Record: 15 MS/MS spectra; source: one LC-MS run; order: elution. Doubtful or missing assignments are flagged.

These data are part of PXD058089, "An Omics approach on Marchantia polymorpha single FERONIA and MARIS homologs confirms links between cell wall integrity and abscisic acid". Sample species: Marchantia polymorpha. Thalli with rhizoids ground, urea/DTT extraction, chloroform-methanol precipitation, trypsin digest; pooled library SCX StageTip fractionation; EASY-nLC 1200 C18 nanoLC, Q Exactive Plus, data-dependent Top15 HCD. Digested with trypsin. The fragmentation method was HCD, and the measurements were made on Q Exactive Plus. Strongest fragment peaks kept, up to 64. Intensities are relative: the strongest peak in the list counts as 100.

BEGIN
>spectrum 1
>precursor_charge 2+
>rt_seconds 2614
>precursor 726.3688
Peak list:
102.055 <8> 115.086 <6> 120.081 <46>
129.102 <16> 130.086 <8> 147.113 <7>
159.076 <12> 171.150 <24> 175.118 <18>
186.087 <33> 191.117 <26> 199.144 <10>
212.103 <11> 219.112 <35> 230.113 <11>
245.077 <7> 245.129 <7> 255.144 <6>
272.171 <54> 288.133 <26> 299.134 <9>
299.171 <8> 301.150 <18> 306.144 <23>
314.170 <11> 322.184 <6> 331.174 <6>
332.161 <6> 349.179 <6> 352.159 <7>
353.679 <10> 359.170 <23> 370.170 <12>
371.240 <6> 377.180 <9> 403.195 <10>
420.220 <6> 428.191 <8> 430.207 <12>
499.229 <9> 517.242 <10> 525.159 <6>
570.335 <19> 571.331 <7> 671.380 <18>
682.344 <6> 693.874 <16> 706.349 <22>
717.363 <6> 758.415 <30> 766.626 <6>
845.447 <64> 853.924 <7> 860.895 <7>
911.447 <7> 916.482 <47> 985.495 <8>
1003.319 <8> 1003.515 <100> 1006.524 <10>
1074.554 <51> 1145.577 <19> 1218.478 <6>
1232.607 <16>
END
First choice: FASAASASSTGAAVPR via the M+1 peak
Match probability: 0.99
Molecular formula: C61H99N19O22; Backbone bonds with an ion: 12 of 15; Precursor neutral mass: 1450.723 Da (M+1 peak); Stretches of unproven order: F1-A2, G11-A13
Peak labels: 175.118 = y1; 272.171 = y2; 371.240 = y3; 570.335 = y6; 671.380 = y7; 758.415 = y8; 845.447 = y9; 916.482 = y10; 1003.515 = y11; 1074.554 = y12; 1145.577 = y13; 1232.607 = y14; 219.112 = b2; 306.144 = b3; 377.180 = b4; 255.144 = y2-NH3; 985.495 = y11-H2O; 288.133 = b3-H2O; 359.170 = b4-H2O; 430.207 = b5-H2O; 517.242 = b6-H2O; 191.117 = a2; 159.076 = int(AS); 212.103 = int(ASA-H2O); 230.113 = int(ASA); 299.171 = int(GAAV); 301.150 = int(ASAA); 120.081 = imm F

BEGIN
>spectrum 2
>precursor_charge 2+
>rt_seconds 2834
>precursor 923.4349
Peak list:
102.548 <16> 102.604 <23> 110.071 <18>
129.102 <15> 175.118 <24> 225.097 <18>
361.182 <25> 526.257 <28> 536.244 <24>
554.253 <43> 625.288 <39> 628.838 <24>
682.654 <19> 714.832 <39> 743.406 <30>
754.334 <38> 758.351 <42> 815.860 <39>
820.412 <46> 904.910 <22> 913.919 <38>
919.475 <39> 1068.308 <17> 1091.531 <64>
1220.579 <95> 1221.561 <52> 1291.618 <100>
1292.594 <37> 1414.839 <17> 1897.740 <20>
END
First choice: TLDSHAEGDVSSSVVGER via the M+1 peak
Match probability: 0.99
Molecular formula: C74H121N23O32; Backbone bonds with an ion: 10 of 17; Precursor neutral mass: 1844.855 Da (M+1 peak); Stretches of unproven order: T1-L2, G8-D9, S11-V15, G16-E17
Peak labels: 175.118 = y1; 361.182 = y3; 820.412 = y8; 919.475 = y9; 1091.531 = y11; 1220.579 = y12; 1291.618 = y13; 714.832 = y14^2+; 758.351 = y15^2+; 815.860 = y16^2+; 554.253 = b5; 625.288 = b6; 754.334 = b7; 536.244 = b5-H2O; 526.257 = a5; 913.919 = prec-H2O^2+; 225.097 = int(SH); 110.071 = imm H

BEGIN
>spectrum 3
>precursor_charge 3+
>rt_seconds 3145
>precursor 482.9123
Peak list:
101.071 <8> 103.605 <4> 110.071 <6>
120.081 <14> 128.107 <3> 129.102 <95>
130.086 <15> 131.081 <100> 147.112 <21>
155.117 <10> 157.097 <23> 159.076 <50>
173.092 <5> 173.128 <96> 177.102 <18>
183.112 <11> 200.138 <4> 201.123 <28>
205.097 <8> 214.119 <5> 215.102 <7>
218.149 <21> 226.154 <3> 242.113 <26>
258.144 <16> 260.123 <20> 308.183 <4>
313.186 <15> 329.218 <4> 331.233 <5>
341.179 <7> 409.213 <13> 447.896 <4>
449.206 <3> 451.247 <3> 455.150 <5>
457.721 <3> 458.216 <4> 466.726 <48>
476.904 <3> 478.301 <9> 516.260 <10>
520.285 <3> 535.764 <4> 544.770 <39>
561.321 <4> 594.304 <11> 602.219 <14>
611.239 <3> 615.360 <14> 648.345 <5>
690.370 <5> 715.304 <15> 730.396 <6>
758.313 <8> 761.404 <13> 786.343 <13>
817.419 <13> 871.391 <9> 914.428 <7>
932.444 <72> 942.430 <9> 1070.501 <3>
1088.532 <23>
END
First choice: SATVGVN[+0.9840]SDHFIAK
Match probability: 0.99
Molecular formula: C63H99N17O22; Backbone bonds with an ion: 11 of 13; Precursor neutral mass: 1445.715 Da; Stretches of unproven order: S1-A2, S8-D9
Peak labels: 147.112 = y1; 218.149 = y2; 331.233 = y3; 478.301 = y4; 615.360 = y5; 308.183 = y5^2+; 817.419 = y7; 409.213 = y7^2+; 932.444 = y8; 466.726 = y8^2+; 516.260 = y9^2+; 1088.532 = y10; 544.770 = y10^2+; 594.304 = y11^2+; 159.076 = b2; 260.123 = b3; 129.102 = y1-H2O; 130.086 = y1-NH3; 200.138 = y2-H2O; 201.123 = y2-NH3; 914.428 = y8-H2O; 457.721 = y8-H2O^2+; 458.216 = y8-NH3^2+; 535.764 = y10-H2O^2+; 242.113 = b3-H2O; 341.179 = b4-H2O; 131.081 = a2; 476.904 = prec-H2O^3+; 157.097 = int(VG); 173.092 = int(AT); 215.102 = int(VN[+0.9840]); 258.144 = int(TVG); 455.150 = int(N[+0.9840]SDH); 110.071 = imm H; 120.081 = imm F

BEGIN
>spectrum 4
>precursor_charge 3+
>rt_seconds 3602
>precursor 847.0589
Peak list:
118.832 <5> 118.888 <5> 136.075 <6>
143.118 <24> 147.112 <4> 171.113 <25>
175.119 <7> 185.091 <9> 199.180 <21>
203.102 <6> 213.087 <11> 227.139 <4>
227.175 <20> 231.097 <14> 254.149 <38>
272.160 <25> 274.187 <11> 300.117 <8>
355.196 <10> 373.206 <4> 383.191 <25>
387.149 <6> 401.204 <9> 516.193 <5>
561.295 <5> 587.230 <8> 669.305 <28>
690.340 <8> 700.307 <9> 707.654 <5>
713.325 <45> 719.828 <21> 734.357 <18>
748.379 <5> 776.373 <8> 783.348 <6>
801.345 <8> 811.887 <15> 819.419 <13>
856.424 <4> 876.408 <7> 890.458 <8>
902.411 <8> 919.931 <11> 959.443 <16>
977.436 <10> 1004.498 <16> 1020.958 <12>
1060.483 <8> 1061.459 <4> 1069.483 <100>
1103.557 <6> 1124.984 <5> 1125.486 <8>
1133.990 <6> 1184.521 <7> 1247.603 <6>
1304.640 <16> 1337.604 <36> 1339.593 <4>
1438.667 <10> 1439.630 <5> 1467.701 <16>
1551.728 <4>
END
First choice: GLTEPSDSEALTPSGHGPDEASEVR via the M+1 peak
Match probability: 0.99
Molecular formula: C104H164N30O44; Backbone bonds with an ion: 17 of 24; Precursor neutral mass: 2538.155 Da (M+1 peak); Stretches of unproven order: G1-L2, P13-H16, P18-D19, A21-E23
Peak labels: 175.119 = y1; 274.187 = y2; 561.295 = y5; 690.340 = y6; 902.411 = y8; 959.443 = y9; 1337.604 = y13; 669.305 = y13^2+; 1438.667 = y14; 719.828 = y14^2+; 1551.728 = y15; 776.373 = y15^2+; 811.887 = y16^2+; 876.408 = y17^2+; 919.931 = y18^2+; 977.436 = y19^2+; 1020.958 = y20^2+; 1069.483 = y21^2+; 1133.990 = y22^2+; 1184.521 = y23^2+; 171.113 = b2; 272.160 = b3; 401.204 = b4; 700.307 = b7; 1060.483 = y21-H2O^2+; 1124.984 = y22-H2O^2+; 1125.486 = y22-NH3^2+; 254.149 = b3-H2O; 383.191 = b4-H2O; 143.118 = a2; 373.206 = a4; 185.091 = int(PS); 203.102 = int(TE-CO); 213.087 = int(PD); 231.097 = int(TE); 300.117 = int(PSD); 387.149 = int(PSDS); 516.193 = int(PSDSE); 587.230 = int(PSDSEA)

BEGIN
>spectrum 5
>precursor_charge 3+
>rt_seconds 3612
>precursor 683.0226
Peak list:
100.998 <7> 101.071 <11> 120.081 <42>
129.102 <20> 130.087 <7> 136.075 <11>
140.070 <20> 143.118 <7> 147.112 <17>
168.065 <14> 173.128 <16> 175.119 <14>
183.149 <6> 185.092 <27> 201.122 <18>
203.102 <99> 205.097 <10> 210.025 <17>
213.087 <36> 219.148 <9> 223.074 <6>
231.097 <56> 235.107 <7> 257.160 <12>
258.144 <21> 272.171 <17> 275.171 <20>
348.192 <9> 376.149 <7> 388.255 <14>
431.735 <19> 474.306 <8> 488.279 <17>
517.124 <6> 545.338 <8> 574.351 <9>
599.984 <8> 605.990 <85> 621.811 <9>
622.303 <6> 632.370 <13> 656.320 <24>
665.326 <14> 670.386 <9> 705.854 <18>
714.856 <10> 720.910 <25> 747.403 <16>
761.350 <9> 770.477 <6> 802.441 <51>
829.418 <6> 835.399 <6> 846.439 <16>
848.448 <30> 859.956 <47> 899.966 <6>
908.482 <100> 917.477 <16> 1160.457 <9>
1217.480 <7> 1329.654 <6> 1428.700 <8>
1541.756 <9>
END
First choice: TEPDYTQRPTSPVSVIQK via the M+1 peak
Match probability: 0.99
Molecular formula: C89H144N24O31; Backbone bonds with an ion: 10 of 17; Precursor neutral mass: 2046.046 Da (M+1 peak); Stretches of unproven order: T1-E2, Q7-S11, P12-V13, S14-V15
Peak labels: 147.112 = y1; 275.171 = y2; 388.255 = y3; 574.351 = y5; 770.477 = y7; 670.386 = y12^2+; 720.910 = y13^2+; 802.441 = y14^2+; 859.956 = y15^2+; 908.482 = y16^2+; 605.990 = y16^3+; 231.097 = b2; 129.102 = y1-H2O; 130.087 = y1-NH3; 257.160 = y2-H2O; 258.144 = y2-NH3; 899.966 = y16-NH3^2+; 213.087 = b2-H2O; 203.102 = a2; 185.092 = int(SP); 376.149 = int(PDY); 101.071 = imm Q; 136.075 = imm Y

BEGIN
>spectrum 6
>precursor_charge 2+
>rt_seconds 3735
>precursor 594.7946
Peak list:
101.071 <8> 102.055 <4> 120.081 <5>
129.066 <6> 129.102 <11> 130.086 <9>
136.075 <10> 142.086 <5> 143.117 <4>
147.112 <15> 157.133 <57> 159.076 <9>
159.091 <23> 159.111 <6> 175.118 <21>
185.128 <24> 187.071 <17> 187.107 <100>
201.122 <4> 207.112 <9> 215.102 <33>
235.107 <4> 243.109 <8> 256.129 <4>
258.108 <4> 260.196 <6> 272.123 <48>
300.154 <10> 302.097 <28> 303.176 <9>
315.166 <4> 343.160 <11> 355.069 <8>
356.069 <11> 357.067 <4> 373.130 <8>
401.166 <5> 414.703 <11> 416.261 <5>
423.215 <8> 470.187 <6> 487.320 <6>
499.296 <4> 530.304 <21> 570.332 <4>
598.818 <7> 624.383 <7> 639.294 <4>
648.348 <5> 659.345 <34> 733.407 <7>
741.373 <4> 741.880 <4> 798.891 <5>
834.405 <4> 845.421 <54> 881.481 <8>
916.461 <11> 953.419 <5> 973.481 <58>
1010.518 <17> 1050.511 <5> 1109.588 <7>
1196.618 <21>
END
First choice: DVGAWENIQR via the M+1 peak
Match probability: 0.99
Molecular formula: C51H78N16O17; Backbone bonds with an ion: 8 of 9; Precursor neutral mass: 1187.575 Da (M+1 peak); Stretches of unproven order: D1-V2
Peak labels: 175.118 = y1; 303.176 = y2; 416.261 = y3; 530.304 = y4; 659.345 = y5; 845.421 = y6; 423.215 = y6^2+; 916.461 = y7; 973.481 = y8; 215.102 = b2; 272.123 = b3; 343.160 = b4; 414.703 = y6-NH3^2+; 187.107 = a2; 315.166 = a4; 129.066 = int(GA); 101.071 = imm Q; 102.055 = imm E; 159.091 = imm W

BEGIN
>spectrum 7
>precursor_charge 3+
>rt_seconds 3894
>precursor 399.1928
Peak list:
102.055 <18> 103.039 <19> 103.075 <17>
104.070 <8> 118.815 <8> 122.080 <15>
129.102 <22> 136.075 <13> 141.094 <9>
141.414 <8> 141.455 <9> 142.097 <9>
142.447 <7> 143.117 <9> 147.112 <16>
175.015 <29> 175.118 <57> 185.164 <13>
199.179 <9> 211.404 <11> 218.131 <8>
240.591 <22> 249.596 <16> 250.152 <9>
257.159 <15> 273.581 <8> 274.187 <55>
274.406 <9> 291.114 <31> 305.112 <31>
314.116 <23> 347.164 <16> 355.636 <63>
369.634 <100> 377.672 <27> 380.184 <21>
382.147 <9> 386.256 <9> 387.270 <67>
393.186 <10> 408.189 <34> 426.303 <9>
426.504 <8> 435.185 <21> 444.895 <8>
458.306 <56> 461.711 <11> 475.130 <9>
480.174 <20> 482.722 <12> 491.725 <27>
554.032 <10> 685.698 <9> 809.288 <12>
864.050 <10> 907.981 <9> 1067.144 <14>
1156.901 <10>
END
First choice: GGVIDEEALVR, carrying a calcium ion in place of two protons (+37.947 Da) at an undetermined site
Match probability: 0.90
Precursor neutral mass: 1194.557 Da
Peak labels: 175.118 = y1; 274.187 = y2; 387.270 = y3; 458.306 = y4; 435.185 = y7^2+; 491.725 = y8^2+; 380.184 = y10^3+; 480.174 = b5; 809.288 = b8; 257.159 = y2-NH3; 482.722 = y8-H2O^2+; 393.186 = prec-H2O^3+; 102.055 = imm E

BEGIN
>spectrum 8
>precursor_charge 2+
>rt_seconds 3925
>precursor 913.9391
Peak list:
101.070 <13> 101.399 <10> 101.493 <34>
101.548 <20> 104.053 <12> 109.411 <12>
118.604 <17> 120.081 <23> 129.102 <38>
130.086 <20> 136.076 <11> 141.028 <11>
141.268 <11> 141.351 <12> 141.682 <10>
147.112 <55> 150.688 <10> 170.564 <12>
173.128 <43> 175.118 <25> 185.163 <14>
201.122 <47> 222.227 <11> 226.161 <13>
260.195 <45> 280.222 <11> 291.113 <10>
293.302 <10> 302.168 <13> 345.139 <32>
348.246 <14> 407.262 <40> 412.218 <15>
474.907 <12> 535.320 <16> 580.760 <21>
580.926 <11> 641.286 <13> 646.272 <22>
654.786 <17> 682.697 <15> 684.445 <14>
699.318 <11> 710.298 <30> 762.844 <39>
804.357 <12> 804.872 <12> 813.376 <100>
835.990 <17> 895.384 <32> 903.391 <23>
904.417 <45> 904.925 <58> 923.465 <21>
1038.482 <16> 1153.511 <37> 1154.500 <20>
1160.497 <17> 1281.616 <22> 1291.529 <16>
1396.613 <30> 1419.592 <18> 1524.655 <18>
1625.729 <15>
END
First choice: SLTGADKDDEQMQFLK via the M+1 peak
Match probability: 0.99
Molecular formula: C77H124N20O29S; Backbone bonds with an ion: 12 of 15; Precursor neutral mass: 1825.864 Da (M+1 peak); Stretches of unproven order: S1-L2, G4-A5, E10-Q11
Peak labels: 147.112 = y1; 260.195 = y2; 407.262 = y3; 535.320 = y4; 923.465 = y7; 1038.482 = y8; 1153.511 = y9; 1281.616 = y10; 1396.613 = y11; 762.844 = y13^2+; 1625.729 = y14; 813.376 = y14^2+; 201.122 = b2; 302.168 = b3; 903.391 = b9; 1160.497 = b11; 580.760 = b11^2+; 1291.529 = b12; 646.272 = b12^2+; 1419.592 = b13; 710.298 = b13^2+; 129.102 = y1-H2O; 130.086 = y1-NH3; 804.357 = y14-H2O^2+; 804.872 = y14-NH3^2+; 412.218 = b5-H2O; 173.128 = a2; 904.417 = prec-H2O^2+; 904.925 = prec-NH3^2+; 345.139 = int(TGAD); 101.070 = imm Q; 104.053 = imm M; 120.081 = imm F

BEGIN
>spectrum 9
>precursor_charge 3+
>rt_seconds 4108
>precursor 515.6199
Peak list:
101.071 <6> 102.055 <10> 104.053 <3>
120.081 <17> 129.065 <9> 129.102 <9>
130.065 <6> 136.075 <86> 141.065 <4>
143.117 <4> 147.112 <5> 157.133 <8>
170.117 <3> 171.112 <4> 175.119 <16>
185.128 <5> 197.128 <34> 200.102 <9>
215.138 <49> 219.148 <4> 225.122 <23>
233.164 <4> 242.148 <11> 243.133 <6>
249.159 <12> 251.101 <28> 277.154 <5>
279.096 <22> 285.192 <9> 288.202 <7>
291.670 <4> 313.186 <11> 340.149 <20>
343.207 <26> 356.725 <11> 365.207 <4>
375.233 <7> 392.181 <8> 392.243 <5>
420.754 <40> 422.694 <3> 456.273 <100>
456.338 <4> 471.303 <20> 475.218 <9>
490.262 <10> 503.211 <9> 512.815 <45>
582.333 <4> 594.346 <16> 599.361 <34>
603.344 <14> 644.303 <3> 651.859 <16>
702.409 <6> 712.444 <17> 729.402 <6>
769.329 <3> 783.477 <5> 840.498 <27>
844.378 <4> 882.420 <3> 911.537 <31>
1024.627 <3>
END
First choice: ELDYLAGAIQKPAR
Match probability: 0.99
Molecular formula: C69H113N19O21; Backbone bonds with an ion: 11 of 13; Precursor neutral mass: 1543.838 Da; Stretches of unproven order: E1-L2, P12-A13
Peak labels: 175.119 = y1; 343.207 = y3; 471.303 = y4; 599.361 = y5; 712.444 = y6; 356.725 = y6^2+; 783.477 = y7; 392.243 = y7^2+; 840.498 = y8; 420.754 = y8^2+; 911.537 = y9; 456.273 = y9^2+; 1024.627 = y10; 512.815 = y10^2+; 594.346 = y11^2+; 651.859 = y12^2+; 243.133 = b2; 582.333 = y5-NH3; 291.670 = y5-NH3^2+; 225.122 = b2-H2O; 340.149 = b3-H2O; 503.211 = b4-H2O; 102.055 = a1; 215.138 = a2; 129.065 = int(AG); 157.133 = int(LA-CO); 185.128 = int(LA); 200.102 = int(AGA); 242.148 = int(IQ); 249.159 = int(YL-CO); 251.101 = int(DY-CO); 277.154 = int(YL); 279.096 = int(DY); 313.186 = int(AIQ); 392.181 = int(LDY); 101.071 = imm Q; 136.075 = imm Y

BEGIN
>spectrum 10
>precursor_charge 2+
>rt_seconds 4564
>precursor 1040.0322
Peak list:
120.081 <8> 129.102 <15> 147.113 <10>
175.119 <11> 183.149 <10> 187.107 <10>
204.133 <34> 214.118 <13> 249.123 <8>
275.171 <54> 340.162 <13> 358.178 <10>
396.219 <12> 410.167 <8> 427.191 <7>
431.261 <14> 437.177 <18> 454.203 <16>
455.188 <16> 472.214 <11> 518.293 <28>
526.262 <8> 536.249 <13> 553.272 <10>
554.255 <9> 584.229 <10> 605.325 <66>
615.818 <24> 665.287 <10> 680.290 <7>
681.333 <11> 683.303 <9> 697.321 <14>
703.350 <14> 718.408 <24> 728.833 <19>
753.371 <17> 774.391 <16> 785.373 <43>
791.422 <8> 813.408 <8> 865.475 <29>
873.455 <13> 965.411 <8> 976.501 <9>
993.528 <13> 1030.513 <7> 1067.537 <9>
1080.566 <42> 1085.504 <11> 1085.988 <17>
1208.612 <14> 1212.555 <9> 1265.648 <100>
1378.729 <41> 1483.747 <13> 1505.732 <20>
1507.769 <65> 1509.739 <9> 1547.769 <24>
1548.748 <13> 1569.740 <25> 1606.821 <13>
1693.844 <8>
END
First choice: VNGNSVELGQSQFLSSGVAGK via the M+1 peak
Match probability: 0.99
Molecular formula: C88H144N26O32; Backbone bonds with an ion: 16 of 20; Precursor neutral mass: 2078.050 Da (M+1 peak); Stretches of unproven order: V1-N2, G3-S5, G17-V18
Peak labels: 147.113 = y1; 204.133 = y2; 275.171 = y3; 431.261 = y5; 518.293 = y6; 605.325 = y7; 718.408 = y8; 865.475 = y9; 993.528 = y10; 1080.566 = y11; 1208.612 = y12; 1265.648 = y13; 1378.729 = y14; 1507.769 = y15; 214.118 = b2; 472.214 = b5; 813.408 = b8; 129.102 = y1-H2O; 187.107 = y2-NH3; 976.501 = y10-NH3; 454.203 = b5-H2O; 455.188 = b5-NH3; 553.272 = b6-H2O; 554.255 = b6-NH3; 683.303 = b7-NH3; 1030.513 = prec-H2O^2+; 120.081 = imm F

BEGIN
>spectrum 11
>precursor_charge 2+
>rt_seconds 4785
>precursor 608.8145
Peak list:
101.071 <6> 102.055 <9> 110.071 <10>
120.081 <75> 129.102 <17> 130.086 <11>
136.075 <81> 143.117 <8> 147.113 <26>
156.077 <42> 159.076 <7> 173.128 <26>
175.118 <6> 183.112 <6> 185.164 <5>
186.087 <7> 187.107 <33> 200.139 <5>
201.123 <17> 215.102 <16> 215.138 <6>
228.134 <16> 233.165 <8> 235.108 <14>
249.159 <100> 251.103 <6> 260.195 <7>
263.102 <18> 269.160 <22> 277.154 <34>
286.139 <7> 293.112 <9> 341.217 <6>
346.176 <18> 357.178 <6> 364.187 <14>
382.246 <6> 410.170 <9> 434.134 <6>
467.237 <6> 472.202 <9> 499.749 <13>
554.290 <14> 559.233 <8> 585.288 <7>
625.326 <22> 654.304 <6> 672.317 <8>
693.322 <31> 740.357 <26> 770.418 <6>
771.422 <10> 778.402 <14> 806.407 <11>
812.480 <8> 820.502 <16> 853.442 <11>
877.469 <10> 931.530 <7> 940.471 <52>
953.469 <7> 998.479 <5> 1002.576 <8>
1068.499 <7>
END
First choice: LYSLDAGDIIH
Match probability: 0.99
Molecular formula: C55H85N13O18; Backbone bonds with an ion: 8 of 10; Precursor neutral mass: 1215.614 Da; Termini: one end was not made by the enzyme; Stretches of unproven order: L1-Y2, G7-D8
Peak labels: 156.077 = y1; 269.160 = y2; 382.246 = y3; 554.290 = y5; 625.326 = y6; 740.357 = y7; 853.442 = y8; 940.471 = y9; 277.154 = b2; 364.187 = b3; 346.176 = b3-H2O; 249.159 = a2; 173.128 = int(SL-CO); 183.112 = int(SL-H2O); 201.123 = int(SL); 251.103 = int(YS); 286.139 = int(GDI); 357.178 = int(LDAG); 110.071 = imm H; 136.075 = imm Y

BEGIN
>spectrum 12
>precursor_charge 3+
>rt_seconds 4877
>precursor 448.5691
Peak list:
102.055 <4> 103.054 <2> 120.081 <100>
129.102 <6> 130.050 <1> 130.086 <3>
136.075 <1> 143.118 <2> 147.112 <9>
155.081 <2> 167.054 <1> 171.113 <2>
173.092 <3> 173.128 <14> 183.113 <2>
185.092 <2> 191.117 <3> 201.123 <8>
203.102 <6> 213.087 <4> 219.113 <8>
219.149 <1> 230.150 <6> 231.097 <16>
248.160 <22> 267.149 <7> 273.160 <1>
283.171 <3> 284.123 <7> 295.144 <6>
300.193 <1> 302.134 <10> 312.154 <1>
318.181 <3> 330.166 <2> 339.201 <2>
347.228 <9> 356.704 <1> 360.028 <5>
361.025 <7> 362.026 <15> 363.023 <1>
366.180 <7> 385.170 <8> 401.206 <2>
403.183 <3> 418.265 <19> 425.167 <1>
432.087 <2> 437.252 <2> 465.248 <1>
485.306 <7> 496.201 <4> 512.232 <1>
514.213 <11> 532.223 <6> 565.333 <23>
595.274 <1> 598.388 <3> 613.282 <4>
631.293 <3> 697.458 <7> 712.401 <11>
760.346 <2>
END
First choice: TEATEVFFAVTK via the M+1 peak
Match probability: 0.99
Molecular formula: C62H95N13O20; Backbone bonds with an ion: 10 of 11; Precursor neutral mass: 1342.685 Da (M+1 peak); Stretches of unproven order: T1-E2
Peak labels: 147.112 = y1; 248.160 = y2; 347.228 = y3; 418.265 = y4; 565.333 = y5; 283.171 = y5^2+; 712.401 = y6; 356.704 = y6^2+; 231.097 = b2; 302.134 = b3; 403.183 = b4; 532.223 = b5; 631.293 = b6; 129.102 = y1-H2O; 130.086 = y1-NH3; 230.150 = y2-H2O; 201.123 = y4-NH3^2+; 213.087 = b2-H2O; 284.123 = b3-H2O; 385.170 = b4-H2O; 514.213 = b5-H2O; 613.282 = b6-H2O; 760.346 = b7-H2O; 203.102 = a2; 143.118 = int(AV-CO); 155.081 = int(AT-H2O); 171.113 = int(AV); 173.092 = int(AT); 191.117 = int(FA-CO); 219.113 = int(FA); 267.149 = int(FF-CO); 295.144 = int(FF); 312.154 = int(TEV-H2O); 318.181 = int(FAV); 330.166 = int(TEV); 366.180 = int(FFA); 465.248 = int(VFFA); 102.055 = imm E; 120.081 = imm F

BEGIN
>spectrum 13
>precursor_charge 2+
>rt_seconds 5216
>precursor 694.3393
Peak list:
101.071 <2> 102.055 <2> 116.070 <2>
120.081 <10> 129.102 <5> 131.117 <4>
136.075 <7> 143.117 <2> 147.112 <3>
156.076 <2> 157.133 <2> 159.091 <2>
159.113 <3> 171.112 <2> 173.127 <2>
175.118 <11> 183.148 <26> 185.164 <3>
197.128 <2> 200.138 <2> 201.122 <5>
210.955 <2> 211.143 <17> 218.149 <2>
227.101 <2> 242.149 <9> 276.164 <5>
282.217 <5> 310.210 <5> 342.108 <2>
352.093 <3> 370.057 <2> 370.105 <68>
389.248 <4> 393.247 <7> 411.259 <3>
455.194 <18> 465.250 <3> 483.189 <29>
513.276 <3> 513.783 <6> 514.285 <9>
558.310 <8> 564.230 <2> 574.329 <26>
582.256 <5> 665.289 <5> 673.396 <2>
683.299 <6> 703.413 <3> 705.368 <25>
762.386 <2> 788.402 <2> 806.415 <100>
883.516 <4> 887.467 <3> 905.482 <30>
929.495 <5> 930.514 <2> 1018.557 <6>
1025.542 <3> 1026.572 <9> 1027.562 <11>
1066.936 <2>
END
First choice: C[+39.9949]EPLVTMGQITR
Match probability: 0.75
Precursor neutral mass: 1386.664 Da
Peak labels: 175.118 = y1; 276.164 = y2; 389.248 = y3; 574.329 = y5; 705.368 = y6; 806.415 = y7; 905.482 = y8; 1018.557 = y9; 558.310 = y10^2+; 370.105 = b3; 483.189 = b4; 582.256 = b5; 683.299 = b6; 788.402 = y7-H2O; 887.467 = y8-H2O; 352.093 = b3-H2O; 665.289 = b6-H2O; 342.108 = a3; 455.194 = a4; 173.127 = int(VT-CO); 183.148 = int(PL-CO); 201.122 = int(VT); 211.143 = int(PL); 227.101 = int(EP); 242.149 = int(QI); 310.210 = int(PLV); 411.259 = int(PLVT); 101.071 = imm Q; 102.055 = imm E

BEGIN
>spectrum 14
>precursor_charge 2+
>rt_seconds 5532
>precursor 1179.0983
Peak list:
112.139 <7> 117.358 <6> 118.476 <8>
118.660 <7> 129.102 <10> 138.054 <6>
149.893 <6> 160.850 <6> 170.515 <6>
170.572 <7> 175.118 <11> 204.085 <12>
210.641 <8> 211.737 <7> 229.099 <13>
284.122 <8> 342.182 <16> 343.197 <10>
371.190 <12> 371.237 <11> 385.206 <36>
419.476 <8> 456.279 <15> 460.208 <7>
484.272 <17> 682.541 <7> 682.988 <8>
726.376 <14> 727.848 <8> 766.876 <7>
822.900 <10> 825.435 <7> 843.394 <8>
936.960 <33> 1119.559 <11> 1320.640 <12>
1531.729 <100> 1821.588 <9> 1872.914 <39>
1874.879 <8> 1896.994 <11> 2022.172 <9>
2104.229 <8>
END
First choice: IGVDVPMLPDAEGFSSEQLPVR via the M+1 peak
Match probability: 0.90
Molecular formula: C104H166N26O34S; Backbone bonds with an ion: 7 of 21; Precursor neutral mass: 2356.182 Da (M+1 peak); Stretches of unproven order: I1-D4, P6-M7, P9-E12, G13-L19, P20-V21
Peak labels: 175.118 = y1; 371.237 = y3; 1119.559 = y10; 1531.729 = y14; 822.900 = y15^2+; 1872.914 = y17; 936.960 = y17^2+; 385.206 = b4; 484.272 = b5; 456.279 = a5; 229.099 = int(PM); 284.122 = int(PDA); 342.182 = int(PML); 371.190 = int(EQL)

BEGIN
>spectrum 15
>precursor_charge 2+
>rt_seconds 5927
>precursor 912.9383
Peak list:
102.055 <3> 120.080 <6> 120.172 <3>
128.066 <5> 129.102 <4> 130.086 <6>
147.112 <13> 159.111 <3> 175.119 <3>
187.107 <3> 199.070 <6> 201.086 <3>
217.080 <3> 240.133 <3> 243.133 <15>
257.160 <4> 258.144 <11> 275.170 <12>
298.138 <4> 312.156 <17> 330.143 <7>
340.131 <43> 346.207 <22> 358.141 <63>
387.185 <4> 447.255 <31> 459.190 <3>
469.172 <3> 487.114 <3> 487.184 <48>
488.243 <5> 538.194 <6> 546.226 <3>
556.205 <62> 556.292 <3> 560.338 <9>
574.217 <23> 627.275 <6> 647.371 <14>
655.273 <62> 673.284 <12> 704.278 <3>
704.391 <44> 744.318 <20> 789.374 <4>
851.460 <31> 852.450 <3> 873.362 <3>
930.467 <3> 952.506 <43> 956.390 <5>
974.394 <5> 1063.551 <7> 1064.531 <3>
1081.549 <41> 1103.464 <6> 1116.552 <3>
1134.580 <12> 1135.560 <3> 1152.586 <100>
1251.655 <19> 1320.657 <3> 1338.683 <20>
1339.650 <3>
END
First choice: C[+39.9949]TLESVAETFGSLTAQK
Match probability: 0.70
Precursor neutral mass: 1823.862 Da
Peak labels: 147.112 = y1; 275.170 = y2; 346.207 = y3; 447.255 = y4; 560.338 = y5; 647.371 = y6; 704.391 = y7; 851.460 = y8; 952.506 = y9; 1081.549 = y10; 1152.586 = y11; 1251.655 = y12; 1338.683 = y13; 358.141 = b3; 487.184 = b4; 574.217 = b5; 673.284 = b6; 744.318 = b7; 873.362 = b8; 129.102 = y1-H2O; 130.086 = y1-NH3; 257.160 = y2-H2O; 258.144 = y2-NH3; 1064.531 = y10-NH3; 1134.580 = y11-H2O; 1135.560 = y11-NH3; 340.131 = b3-H2O; 469.172 = b4-H2O; 556.205 = b5-H2O; 655.273 = b6-H2O; 1103.464 = b10-H2O; 330.143 = a3; 459.190 = a4; 159.111 = int(SV-CO); 187.107 = int(SV); 199.070 = int(ES-H2O); 201.086 = int(AE); 217.080 = int(ES); 243.133 = int(LE); 387.185 = int(ESVA); 102.055 = imm E; 120.080 = imm F